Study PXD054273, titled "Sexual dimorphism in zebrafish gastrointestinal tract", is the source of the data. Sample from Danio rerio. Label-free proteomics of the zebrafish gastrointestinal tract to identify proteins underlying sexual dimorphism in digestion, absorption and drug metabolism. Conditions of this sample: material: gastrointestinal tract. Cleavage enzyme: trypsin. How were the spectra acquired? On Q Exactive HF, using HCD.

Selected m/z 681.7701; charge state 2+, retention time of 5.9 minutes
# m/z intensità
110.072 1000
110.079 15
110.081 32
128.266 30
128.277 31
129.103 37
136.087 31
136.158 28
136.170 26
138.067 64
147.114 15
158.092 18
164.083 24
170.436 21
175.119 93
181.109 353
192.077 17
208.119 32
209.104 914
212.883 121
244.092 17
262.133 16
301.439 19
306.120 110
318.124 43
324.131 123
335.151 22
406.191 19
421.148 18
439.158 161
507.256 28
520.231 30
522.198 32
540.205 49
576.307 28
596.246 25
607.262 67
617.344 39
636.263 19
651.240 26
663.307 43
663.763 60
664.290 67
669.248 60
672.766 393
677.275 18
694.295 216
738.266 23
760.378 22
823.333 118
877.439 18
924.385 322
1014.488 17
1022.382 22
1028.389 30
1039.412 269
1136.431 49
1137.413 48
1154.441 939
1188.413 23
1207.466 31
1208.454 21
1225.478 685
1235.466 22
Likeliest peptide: HADDTESSNAC[Carbamidomethyl]R, probability 99%
Calculated monoisotopic mass: 1361.5266 Da | Precursor mass error: -0.7 ppm | Matched intensity: 86% | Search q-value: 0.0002 | Organism: Danio rerio
Annotation: 110.072 [H immonium], 158.092 [y1-NH3], 175.119 [y1], 181.109 [a2], 209.104 [b2], 306.120 [b3-H2O], 318.124 [y2-NH3], 324.131 [b3], 335.151 [y2], 406.191 [y3], 421.148 [b4-H2O], 439.158 [b4], 520.231 [y4], 522.198 [b5-H2O], 540.205 [b5], 607.262 [y5], 651.240 [b6-H2O], 669.248 [b6], 672.766 [parent-H2O++], 677.275 [y6-NH3], 694.295 [y6], 738.266 [b7-H2O], 823.333 [y7], 924.385 [y8], 1022.382 [y9-NH3], 1028.389 [b10], 1039.412 [y9], 1136.431 [y10-H2O], 1137.413 [y10-NH3], 1154.441 [y10], 1207.466 [y11-H2O], 1208.454 [y11-NH3], 1225.478 [y11]